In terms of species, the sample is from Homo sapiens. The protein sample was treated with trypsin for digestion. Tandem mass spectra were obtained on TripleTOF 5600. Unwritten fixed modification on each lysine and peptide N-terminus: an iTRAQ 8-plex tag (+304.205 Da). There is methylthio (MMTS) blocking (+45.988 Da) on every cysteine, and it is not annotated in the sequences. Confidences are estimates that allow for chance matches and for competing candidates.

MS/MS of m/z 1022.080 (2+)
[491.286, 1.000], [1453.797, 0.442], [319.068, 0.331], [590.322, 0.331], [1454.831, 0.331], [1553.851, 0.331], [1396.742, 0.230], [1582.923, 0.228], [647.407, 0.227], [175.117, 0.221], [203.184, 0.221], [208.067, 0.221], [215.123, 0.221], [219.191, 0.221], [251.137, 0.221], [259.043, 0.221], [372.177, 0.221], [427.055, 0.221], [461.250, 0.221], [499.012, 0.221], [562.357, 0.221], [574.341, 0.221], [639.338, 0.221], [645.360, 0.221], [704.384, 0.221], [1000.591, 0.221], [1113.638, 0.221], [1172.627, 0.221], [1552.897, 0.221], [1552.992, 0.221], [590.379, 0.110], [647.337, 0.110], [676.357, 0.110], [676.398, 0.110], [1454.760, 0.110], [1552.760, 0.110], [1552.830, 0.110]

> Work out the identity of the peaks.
{"y1 +R": 175.12, "y5": 461.25, "y6 +I": 574.34, "y7 +A": 645.36, "y10 +ELI": 1000.59, "y15": 1453.80, "y16 +V": 1552.90, "b1 +W": 491.29, "b8": 1172.63, "b12": 1582.92, "a2": 562.36, "internal EIE": 372.18}

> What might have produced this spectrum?
WVGGPEIELIAIATGGR
Reliability: 0.99
Alternative assignments: none in contention

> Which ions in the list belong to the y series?
y1, y5, y6, y7, y10, y15 and y16.

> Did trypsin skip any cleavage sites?
There are none.

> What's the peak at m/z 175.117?
m/z: 175.117 | Ion: y1 | Description: the last residue (R), charge 1+